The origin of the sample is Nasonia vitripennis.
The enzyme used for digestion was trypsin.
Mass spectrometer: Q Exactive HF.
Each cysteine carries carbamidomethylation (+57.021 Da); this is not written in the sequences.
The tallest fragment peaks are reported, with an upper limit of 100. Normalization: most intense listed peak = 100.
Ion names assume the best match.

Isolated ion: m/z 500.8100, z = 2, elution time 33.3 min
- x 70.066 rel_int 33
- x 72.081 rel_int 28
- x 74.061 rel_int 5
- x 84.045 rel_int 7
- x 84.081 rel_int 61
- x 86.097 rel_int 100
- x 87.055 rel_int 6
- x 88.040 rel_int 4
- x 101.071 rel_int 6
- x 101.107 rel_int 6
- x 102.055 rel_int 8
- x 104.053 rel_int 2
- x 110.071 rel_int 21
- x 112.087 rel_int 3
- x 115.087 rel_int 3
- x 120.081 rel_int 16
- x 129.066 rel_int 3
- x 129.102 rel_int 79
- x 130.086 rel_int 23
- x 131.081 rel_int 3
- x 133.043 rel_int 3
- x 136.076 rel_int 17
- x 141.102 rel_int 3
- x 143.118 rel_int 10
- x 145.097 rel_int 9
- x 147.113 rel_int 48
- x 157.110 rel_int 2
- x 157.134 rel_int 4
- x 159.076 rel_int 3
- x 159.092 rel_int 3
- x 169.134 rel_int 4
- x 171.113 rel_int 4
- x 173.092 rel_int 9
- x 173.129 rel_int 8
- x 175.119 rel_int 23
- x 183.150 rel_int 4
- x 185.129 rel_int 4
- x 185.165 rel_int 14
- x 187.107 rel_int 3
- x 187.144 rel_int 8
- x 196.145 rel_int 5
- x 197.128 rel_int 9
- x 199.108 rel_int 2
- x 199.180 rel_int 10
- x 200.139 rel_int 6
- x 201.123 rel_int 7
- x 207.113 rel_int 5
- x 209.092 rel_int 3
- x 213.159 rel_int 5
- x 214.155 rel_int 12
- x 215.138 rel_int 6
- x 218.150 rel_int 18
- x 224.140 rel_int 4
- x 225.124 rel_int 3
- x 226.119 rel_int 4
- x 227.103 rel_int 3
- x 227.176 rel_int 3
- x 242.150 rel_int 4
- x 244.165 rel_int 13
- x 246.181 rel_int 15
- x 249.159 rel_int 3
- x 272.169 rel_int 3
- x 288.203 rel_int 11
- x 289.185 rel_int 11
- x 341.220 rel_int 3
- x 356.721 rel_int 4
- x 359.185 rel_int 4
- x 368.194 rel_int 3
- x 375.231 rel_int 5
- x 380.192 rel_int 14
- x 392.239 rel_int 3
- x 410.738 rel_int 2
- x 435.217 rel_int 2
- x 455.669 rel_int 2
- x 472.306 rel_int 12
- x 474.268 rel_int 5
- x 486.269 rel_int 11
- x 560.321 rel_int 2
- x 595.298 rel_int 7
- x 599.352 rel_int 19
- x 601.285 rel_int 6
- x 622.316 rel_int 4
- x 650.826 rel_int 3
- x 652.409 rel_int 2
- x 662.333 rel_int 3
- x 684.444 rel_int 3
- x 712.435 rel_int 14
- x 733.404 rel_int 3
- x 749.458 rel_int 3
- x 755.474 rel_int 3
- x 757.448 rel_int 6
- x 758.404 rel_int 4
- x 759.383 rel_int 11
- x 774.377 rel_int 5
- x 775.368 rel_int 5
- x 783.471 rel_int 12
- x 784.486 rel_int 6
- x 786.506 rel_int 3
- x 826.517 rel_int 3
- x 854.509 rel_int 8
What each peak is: 86.097 imm L/I, 129.102 y1-H2O, 84.081 imm K-NH3, 147.113 y1, 130.086 y1-NH3, 599.352 b5, 218.150 y2, 712.435 b6, 783.471 b7, 289.185 y3, 486.269 b4, 854.509 b8, 201.123 y2-NH3, 101.107 imm K, 200.139 y2-H2O, 74.061 imm T, 88.040 imm D, 356.721 b6^2, 755.474 a7, 112.087 imm R-NH3, 826.517 a8, 392.239 b7^2, 684.444 a6
Top hit: RTIDLIAAK - 0.98
Mods: none
Elemental formula: C44H81N13O13
Calculated mass: 999.6077 Da
Precursor mass error: -2.2 ppm
Intensity explained: 46%
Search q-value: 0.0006
Protein match: PCI domain-containing protein (100114055, A0A7M7G7B9)
Position in protein: 164-172
Taxon: Nasonia vitripennis